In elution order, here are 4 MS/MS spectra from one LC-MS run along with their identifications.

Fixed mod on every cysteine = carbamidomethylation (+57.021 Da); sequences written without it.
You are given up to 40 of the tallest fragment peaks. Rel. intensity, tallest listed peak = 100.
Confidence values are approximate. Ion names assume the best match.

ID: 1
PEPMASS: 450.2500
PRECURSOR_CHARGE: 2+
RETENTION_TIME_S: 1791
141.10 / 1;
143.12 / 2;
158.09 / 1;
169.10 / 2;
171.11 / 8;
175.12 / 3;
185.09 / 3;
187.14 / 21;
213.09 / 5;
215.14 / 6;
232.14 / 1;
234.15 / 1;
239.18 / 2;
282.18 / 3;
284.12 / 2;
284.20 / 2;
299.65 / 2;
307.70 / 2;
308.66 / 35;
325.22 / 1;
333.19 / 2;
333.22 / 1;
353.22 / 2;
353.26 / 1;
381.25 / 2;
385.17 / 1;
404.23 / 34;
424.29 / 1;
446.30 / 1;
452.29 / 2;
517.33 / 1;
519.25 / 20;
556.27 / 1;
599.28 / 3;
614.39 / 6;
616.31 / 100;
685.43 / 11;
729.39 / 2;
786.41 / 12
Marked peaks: 143.12 -> a2, 158.09 -> y1-NH3, 171.11 -> b2, 175.12 -> y1, 185.09 -> internal PD-CO, 213.09 -> internal PD, 232.14 -> y2, 284.12 -> internal PDA, 284.20 -> b3, 299.65 -> y6-H2O++, 308.66 -> y6++, 333.19 -> y3, 353.26 -> a4, 381.25 -> b4, 385.17 -> internal PDAT, 404.23 -> y4, 519.25 -> y5, 599.28 -> y6-NH3, 616.31 -> y6, 729.39 -> y7, 786.41 -> y8
Candidates:
* IGIPDATGR (99%)
Matched intensity: 79%
Bond coverage: 8 of 8
Protein's organism: Homo sapiens

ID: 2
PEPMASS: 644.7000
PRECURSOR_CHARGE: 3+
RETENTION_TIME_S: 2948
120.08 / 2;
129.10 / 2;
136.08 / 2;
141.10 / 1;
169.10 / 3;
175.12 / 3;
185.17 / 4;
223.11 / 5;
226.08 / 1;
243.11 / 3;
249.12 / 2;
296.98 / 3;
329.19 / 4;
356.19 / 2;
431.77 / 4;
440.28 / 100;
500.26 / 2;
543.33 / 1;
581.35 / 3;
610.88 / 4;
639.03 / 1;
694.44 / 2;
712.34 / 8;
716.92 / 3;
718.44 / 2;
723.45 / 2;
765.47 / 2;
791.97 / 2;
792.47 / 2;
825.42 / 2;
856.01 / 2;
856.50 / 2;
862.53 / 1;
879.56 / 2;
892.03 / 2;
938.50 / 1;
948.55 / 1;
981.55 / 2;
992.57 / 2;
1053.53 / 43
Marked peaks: 141.10 -> internal PA-CO, 169.10 -> internal PA, 175.12 -> y1, 329.19 -> y3, 431.77 -> y8-NH3++, 440.28 -> y8++, 500.26 -> b5, 581.35 -> y5-NH3, 610.88 -> y11++, 639.03 -> p-NH3+++, 694.44 -> y6-NH3, 712.34 -> b7, 716.92 -> y13++, 765.47 -> y7-NH3, 825.42 -> b8, 862.53 -> y8-NH3, 879.56 -> y8, 938.50 -> b9, 1053.53 -> b10
Candidates:
* AGTNRPDILDPALLRPGR (90%)
Matched intensity: 80%
Bond coverage: 7 of 17
Protein's organism: Homo sapiens

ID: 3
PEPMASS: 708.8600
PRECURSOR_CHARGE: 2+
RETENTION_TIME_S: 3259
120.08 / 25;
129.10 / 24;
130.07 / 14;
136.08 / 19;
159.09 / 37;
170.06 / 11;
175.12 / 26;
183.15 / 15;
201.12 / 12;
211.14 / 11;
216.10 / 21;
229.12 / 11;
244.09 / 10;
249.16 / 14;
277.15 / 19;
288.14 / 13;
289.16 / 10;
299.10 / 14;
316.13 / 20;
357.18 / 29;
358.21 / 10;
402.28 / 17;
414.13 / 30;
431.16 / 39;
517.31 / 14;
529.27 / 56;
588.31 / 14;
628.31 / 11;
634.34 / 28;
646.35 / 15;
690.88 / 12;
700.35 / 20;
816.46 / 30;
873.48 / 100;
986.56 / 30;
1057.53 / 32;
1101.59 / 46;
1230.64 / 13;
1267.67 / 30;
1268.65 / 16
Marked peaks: 159.09 -> immonium W, 175.12 -> y1, 201.12 -> internal DI-CO, 229.12 -> internal DI, 288.14 -> a2, 316.13 -> b2, 357.18 -> internal GGLE, 402.28 -> y3, 431.16 -> b3, 517.31 -> y4, 646.35 -> y5, 700.35 -> p-NH3++, 816.46 -> y7, 873.48 -> y8, 986.56 -> y9, 1101.59 -> y10, 1230.64 -> y11
Candidates:
* WEDIGGLEDVKR (99%)
Matched intensity: 51%
Bond coverage: 9 of 11
Protein's organism: Homo sapiens

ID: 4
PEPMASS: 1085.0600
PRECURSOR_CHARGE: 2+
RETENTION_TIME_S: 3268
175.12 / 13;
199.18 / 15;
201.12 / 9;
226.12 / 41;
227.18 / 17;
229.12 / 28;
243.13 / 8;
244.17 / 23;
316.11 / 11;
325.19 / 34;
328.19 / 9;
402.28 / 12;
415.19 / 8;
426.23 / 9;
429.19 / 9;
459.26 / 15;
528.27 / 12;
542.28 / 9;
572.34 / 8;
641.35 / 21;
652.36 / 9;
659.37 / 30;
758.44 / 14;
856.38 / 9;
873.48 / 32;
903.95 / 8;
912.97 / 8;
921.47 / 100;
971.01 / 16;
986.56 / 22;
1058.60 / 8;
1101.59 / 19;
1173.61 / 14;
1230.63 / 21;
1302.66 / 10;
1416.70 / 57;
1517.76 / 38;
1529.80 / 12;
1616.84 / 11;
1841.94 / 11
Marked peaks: 175.12 -> y1, 201.12 -> a2, 226.12 -> internal PQ, 229.12 -> b2, 243.13 -> internal LE, 325.19 -> internal VPQ, 328.19 -> b3, 402.28 -> y3, 415.19 -> internal EDIG, 426.23 -> internal PQVT, 652.36 -> b6, 873.48 -> y8, 921.47 -> y16++, 971.01 -> y17++, 986.56 -> y9, 1101.59 -> y10, 1230.63 -> y11, 1416.70 -> y12, 1517.76 -> y13, 1616.84 -> y14, 1841.94 -> y16
Candidates:
* VEVPQVTWEDIGGLEDVKR (90%)
Matched intensity: 67%
Bond coverage: 11 of 18
Protein's organism: Homo sapiens

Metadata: The sample comes from Homo sapiens. Fragmentation technique: HCD.